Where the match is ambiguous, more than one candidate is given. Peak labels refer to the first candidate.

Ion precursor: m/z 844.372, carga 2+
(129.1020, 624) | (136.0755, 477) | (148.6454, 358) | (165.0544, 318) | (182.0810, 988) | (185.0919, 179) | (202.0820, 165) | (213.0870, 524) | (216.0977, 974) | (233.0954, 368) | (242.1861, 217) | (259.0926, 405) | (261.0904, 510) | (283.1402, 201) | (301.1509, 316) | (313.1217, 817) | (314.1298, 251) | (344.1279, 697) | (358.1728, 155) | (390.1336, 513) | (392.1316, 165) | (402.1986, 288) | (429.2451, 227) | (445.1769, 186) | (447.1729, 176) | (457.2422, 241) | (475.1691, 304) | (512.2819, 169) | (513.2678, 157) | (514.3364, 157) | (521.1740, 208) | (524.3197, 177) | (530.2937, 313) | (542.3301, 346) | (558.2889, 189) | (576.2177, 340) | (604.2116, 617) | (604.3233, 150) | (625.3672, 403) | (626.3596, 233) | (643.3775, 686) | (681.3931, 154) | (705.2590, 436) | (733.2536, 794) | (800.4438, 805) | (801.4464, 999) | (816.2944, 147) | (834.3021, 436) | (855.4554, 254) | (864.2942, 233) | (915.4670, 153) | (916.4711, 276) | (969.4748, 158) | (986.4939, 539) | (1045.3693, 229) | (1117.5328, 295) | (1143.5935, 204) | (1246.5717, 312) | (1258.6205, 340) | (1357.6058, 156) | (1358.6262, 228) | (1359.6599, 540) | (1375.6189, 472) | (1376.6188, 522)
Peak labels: {"imm(Y)": 136.0755, "y1": 182.0810, "b2": 242.1861, "NSV-H2O internal": 283.1402, "NSV internal": 301.1509, "y2": 313.1217, "PDM internal": 344.1279, "MEE internal": 390.1336, "MME internal": 392.1316, "NSVT internal": 402.1986, "KNSV internal": 429.2451, "TPDM internal": 445.1769, "PDMM internal": 475.1691, "a5": 514.3364, "MMEE internal": 521.1740, "b5-H2O": 524.3197, "b5": 542.3301, "PDMME internal": 604.2116, "b6-H2O": 625.3672, "b6": 643.3775, "PDMMEE internal": 733.2536, "b8": 855.4554, "b9-NH3": 969.4748, "b9": 986.4939, "y8": 1045.3693, "b10": 1117.5328, "b11": 1246.5717, "b12-H2O": 1357.6058, "b12": 1375.6189, "b12 13C": 1376.6188}
Assignment: IKNSVTPDMMEEMY [99%]
Modifications: none | Backbone bonds with an ion: 9 of 13 | Neutral mass: 1686.729 Da | Order not shown by the fragments: I1-K2, N3-V5, P7-D8

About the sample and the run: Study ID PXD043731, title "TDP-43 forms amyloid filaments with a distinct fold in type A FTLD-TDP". In terms of species, the sample is from Homo sapiens. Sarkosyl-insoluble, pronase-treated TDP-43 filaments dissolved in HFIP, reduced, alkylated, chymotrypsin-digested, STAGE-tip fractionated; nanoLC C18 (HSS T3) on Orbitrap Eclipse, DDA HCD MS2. Proteolytic enzyme: chymotrypsin. Instrument: Orbitrap Eclipse; fragmentation: HCD.